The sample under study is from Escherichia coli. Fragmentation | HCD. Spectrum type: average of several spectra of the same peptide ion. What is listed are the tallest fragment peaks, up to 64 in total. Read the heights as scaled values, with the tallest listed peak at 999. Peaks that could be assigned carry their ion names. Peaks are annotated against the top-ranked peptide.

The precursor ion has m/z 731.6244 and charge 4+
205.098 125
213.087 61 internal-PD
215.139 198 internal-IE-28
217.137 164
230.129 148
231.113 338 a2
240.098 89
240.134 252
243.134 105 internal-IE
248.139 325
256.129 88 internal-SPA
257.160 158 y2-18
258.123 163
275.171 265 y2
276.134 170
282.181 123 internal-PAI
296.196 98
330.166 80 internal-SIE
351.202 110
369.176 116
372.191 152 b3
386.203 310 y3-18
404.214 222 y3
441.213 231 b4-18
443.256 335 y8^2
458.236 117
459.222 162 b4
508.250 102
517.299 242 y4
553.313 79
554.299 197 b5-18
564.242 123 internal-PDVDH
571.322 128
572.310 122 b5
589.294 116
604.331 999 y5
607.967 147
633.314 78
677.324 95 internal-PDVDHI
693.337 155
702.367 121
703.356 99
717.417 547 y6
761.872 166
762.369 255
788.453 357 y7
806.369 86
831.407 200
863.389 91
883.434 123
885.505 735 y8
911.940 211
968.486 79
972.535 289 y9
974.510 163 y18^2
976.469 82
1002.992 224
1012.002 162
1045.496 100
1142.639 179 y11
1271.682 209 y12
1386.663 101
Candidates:
1. Q[Gln->pyro-Glu]FLSLM[Oxidation]EKPDVDHIEGLSPAISIEQK (confidence 0.99)
Modified residues: cyclisation to pyroglutamate on Q1 and oxidation on M6
Elemental formula: C130H207N31O43S
Calculated mass: 2922.4685 Da
Explained intensity: 60%
Cleavages seen: 14 of 25
Protein: UvrABC system protein A (uvrA, P0A698)
Residues: 63-88
Taxon: Escherichia coli